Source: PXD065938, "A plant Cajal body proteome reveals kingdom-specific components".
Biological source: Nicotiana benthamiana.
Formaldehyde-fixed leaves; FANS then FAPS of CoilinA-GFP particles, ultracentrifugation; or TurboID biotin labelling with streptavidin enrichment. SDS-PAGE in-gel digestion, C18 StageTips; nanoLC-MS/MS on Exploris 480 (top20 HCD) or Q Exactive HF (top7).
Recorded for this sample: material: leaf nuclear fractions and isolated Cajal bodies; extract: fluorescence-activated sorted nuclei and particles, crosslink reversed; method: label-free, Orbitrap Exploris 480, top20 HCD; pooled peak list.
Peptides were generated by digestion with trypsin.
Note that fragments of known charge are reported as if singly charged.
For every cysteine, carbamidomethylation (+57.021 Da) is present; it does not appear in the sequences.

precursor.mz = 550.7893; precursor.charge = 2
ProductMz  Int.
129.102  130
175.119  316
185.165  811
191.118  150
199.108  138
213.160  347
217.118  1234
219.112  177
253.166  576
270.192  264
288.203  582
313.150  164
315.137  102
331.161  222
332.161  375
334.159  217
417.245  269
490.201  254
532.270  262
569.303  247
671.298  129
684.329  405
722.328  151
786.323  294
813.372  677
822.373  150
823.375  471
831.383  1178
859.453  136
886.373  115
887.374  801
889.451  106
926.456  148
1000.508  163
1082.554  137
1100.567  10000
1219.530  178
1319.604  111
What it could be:
- LRPSDDELR (confidence 0.99)
Modified residues: none | Molecular formula: C45H77N15O17 | Monoisotopic mass: 1099.5622 Da | Precursor mass error: +1.7 ppm | Intensity explained: 68% | Bond coverage: 5 of 8 | Precursor neutral mass: 1099.564 Da | Residues the ladder does not order: L1-R2, P3-D5
Peak labels:
- 175.12: y1
- 253.17: b2-NH3
- 270.19: b2
- 288.20: y2
- 334.16: b6-NH3 2+
- 417.25: y3
- 532.27: y4
- 569.30: b5
- 684.33: b6
- 813.37: b7
- 831.38: y7
- 926.46: b8
- 1100.57: parent